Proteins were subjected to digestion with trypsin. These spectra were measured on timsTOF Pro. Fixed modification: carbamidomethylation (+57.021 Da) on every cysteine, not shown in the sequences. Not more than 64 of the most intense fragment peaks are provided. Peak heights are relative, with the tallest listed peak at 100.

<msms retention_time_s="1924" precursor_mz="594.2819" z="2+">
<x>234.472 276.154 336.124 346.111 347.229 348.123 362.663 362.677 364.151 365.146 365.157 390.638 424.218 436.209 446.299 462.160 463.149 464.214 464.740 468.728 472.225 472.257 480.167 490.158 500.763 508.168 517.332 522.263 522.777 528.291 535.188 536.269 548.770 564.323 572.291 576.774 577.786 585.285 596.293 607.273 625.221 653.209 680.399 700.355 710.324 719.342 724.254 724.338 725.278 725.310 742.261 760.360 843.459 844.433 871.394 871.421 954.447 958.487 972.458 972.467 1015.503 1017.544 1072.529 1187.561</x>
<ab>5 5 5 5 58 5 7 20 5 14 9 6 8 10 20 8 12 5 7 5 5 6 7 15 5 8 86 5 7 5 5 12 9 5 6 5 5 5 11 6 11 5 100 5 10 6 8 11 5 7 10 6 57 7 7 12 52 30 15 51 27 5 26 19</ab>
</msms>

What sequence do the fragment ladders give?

Precursor at m/z 594.2819 and 2+, hence neutral mass 1186.549 Da.

The y-ion series, read from the C-terminus, with a start of 19.018 (water plus a proton):
y? 347.229: +328.211 = a stretch that the mass alone does not identify
y? 446.299: +99.070 = V
y? 517.332: +71.033 = A
y? 680.399: +163.067 = Y
y? 843.459: +163.060 = Y
y? 958.487: +115.028 = D
y? 1015.503: +57.016 = G
y? 1072.529: +57.026 = G
Taking the last y ion from MH+ leaves 115.03 = perhaps D

The b ladder begins at 1.007 (a proton) and is read from the N-terminus:
b? 508.168: +507.161 = a stretch that the mass alone does not identify
b? 742.261: +234.093 = a gap that may be A + Y, or F + S, or H + P (this step gives no order)

The steps fix <gap 115.03>GGDYYAV<gap 328.211>, where a mass stands for residues that they leave open.

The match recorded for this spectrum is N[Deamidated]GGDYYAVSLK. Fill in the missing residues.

N[Deamidated] accounts for the 115.03 gap (calc. 115.027).
SLK accounts for the 328.211 gap (calc. 328.211).
Total: 1186.551 Da calculated, 1186.549 Da from the precursor.

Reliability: high
Interpreted peaks: 680.399 (y6) | 517.332 (y5) | 347.229 (y3) | 843.459 (y7) | 958.487 (y8) | 1015.503 (y9) | 1072.529 (y10) | 446.299 (y4) | 1187.561 (precursor) | 490.158 (b5-H2O) | 742.261 (b7) | 508.168 (b5) | 724.254 (b7-H2O) | 653.209 (b6-H2O) | 585.285 (precursor-H2O++)